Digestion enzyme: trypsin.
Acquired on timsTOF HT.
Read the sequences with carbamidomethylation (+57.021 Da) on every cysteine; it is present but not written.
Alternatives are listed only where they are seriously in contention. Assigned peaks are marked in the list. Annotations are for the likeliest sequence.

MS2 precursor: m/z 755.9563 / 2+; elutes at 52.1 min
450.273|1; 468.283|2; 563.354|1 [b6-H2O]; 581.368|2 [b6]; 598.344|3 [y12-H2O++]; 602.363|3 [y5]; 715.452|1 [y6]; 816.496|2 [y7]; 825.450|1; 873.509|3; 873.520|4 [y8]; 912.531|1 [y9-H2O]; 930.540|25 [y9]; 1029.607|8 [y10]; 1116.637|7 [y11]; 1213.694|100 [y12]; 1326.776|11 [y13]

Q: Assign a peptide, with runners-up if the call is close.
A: LAIPSVGGTINVLTR [0.99]

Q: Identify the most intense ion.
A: m/z 1213.694 corresponds to y12, i.e. the last 12 residues (PSVGGTINVLTR), charge 1+.

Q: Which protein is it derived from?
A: TonB-dependent receptor (D1632_03275, A0A3M7LE47), residues 152 to 166; it is shared, with other genes numbering 1.